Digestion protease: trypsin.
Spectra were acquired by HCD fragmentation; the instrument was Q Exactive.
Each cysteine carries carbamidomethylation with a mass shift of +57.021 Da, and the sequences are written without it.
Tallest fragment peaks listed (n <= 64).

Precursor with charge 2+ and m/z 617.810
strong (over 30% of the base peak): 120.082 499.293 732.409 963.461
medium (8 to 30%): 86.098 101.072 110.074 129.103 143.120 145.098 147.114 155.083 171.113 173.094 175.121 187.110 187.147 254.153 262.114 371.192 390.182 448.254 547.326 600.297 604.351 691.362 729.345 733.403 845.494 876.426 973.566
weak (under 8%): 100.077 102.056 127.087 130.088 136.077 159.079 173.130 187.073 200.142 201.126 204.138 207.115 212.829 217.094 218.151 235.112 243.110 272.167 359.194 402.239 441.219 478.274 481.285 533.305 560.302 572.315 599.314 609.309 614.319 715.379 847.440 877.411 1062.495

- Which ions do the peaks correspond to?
  147.114 = y1, 218.151 = y2, 402.239 = y4, 499.293 = y5, 614.319 = y6, 729.345 = y7, 876.426 = y8, 963.461 = y9, 173.094 = b2, 272.167 = b3, 359.194 = b4, 129.103 = y1-H2O, 130.088 = y1-NH3, 200.142 = y2-H2O, 201.126 = y2-NH3, 481.285 = y5-H2O, 155.083 = b2-H2O, 254.153 = b3-H2O, 145.098 = a2, 159.079 = int(SA), 187.110 = int(VS), 207.115 = int(SF-CO), 235.112 = int(SF), 120.082 = F immonium

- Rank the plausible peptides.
  ATVSFDDPPSAK (high)

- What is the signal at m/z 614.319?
  m/z 614.319 corresponds to y6, i.e. the last 6 residues (DPPSAK), charge 1+.